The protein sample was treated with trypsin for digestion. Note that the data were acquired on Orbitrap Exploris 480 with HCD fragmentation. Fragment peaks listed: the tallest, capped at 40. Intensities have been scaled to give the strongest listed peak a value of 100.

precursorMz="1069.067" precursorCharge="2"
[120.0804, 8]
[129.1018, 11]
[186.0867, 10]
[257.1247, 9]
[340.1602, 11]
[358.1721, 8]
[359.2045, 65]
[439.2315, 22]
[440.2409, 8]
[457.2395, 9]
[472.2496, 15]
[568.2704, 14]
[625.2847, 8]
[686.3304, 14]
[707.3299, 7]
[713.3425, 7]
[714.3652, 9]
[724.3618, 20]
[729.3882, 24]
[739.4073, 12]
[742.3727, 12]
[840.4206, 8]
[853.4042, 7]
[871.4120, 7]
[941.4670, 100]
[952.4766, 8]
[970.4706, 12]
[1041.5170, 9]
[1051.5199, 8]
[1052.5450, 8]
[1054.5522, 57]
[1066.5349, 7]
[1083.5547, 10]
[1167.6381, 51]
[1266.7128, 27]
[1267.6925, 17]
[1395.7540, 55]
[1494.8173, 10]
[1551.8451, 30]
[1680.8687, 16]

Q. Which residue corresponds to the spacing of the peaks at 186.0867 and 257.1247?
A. A residue mass of 71.0371, that of alanine (A), matches the observed gap of 71.0380.

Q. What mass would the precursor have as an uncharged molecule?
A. Subtract 1.00728 from the m/z and multiply the result by 2: 2136.119 Da.

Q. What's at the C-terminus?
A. Arginine, symbol R.

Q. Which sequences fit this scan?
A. GQATVEGVEVILPDALADPSR (0.99)

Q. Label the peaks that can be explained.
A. b2 (186.0867) | b3 (257.1247) | b4-H2O (340.1602) | b4 (358.1721) | y3 (359.2045) | b5-H2O (439.2315) | b5 (457.2395) | b6-H2O (568.2704) | b7-H2O (625.2847) | b8-H2O (724.3618) | y7 (729.3882) | y14-NH3++ (739.4073) | b8 (742.3727) | b9-H2O (853.4042) | b9 (871.4120) | y9 (941.4670) | b10-H2O (952.4766) | b10 (970.4706) | y10 (1054.5522) | b11-NH3 (1066.5349) | b11 (1083.5547) | y11 (1167.6381) | y12 (1266.7128) | y13 (1395.7540) | y14 (1494.8173) | y15 (1551.8451) | y16 (1680.8687)

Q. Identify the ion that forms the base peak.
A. Identity of m/z 941.4670: y9 - the last 9 residues (PDALADPSR), charge 1+.

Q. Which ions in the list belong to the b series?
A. b2, b3, b4, b5, b8, b9, b10 and b11.

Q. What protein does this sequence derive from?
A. DUF5723 domain-containing protein (Celly_2130, F0REX6, Cellulophaga lytica), residues 297 to 317.